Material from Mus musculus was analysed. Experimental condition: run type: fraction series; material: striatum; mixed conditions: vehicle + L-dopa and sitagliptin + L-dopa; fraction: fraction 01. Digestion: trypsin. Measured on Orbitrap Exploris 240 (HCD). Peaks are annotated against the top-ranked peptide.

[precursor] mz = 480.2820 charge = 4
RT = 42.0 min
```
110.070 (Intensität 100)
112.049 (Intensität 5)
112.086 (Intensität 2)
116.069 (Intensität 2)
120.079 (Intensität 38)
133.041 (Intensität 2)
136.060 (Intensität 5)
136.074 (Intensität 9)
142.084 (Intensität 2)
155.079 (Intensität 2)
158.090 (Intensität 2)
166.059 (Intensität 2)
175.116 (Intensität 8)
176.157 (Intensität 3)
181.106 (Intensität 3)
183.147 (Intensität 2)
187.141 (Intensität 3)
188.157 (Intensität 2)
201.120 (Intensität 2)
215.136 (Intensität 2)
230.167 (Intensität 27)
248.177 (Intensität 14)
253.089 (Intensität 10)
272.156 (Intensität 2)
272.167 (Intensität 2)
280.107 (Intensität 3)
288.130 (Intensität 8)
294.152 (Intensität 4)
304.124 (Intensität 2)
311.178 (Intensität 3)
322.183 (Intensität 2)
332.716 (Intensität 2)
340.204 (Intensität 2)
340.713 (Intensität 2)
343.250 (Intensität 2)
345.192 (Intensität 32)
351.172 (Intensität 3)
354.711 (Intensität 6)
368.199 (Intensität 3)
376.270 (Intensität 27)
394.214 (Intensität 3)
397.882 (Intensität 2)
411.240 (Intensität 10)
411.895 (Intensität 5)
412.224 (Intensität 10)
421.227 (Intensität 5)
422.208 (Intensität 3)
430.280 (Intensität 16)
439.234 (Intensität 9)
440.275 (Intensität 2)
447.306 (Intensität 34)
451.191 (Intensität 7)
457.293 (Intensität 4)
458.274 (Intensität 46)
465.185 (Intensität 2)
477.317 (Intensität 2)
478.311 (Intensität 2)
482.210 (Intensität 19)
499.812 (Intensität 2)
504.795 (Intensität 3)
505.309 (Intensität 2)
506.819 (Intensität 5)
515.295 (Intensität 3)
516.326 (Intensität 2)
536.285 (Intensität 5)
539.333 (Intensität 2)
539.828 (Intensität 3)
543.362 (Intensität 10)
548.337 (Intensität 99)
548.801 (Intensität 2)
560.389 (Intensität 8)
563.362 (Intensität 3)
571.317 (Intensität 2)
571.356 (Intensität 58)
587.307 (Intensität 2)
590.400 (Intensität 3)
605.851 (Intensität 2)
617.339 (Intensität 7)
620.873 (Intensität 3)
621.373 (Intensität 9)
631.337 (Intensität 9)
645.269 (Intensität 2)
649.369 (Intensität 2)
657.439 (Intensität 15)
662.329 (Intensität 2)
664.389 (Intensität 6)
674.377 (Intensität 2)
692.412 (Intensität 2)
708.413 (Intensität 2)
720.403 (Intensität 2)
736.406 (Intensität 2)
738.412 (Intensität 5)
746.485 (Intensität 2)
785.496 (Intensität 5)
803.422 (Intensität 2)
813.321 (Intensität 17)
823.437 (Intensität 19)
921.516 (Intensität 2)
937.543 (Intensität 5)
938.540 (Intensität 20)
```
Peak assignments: 376.270 y1 +K(tmt), 447.306 y2 +A, 560.389 y3 +L, 657.439 y4 +P, 785.496 y6 +GA, 499.812 y8++ +GR, 548.337 y9++ +P, 605.851 y10++ +D, 674.377 y11++ +H, 345.192 b1 +(tmt)-D, 458.274 b2 +I, 571.356 b3 +I, 708.413 b4 +H, 354.711 b4++, 823.437 b5 +D, 412.224 b5++, 631.337 b10++, 421.227 b10+++, 736.406 b12++ +PL, 539.828 y9-NH3++, 587.307 b9-NH3++, 430.280 a2, 543.362 a3, 155.079 int PG, 253.089 int HD, 311.178 int PGR, 368.199 int PGRG, 439.234 int PGRGA, 536.285 int PGRGAP, 110.070 Imm-H, 112.086 Imm-R-NH3, 230.167 cleaved tag
Top candidate: (tmt)-DIIHDPGRGAPLAK(tmt) (confident, 99%)
Mods: a TMT 6/10/11-plex tag on the N-terminus and a TMT 6/10/11-plex tag on K14 | Chemical formula: C80[13C]8H146N22[15N]2O23 | Monoisotopic mass: 1917.1202 Da | Error: -11.1 ppm | Cleavages seen: 11 of 13 | Observed mass: 1917.099 Da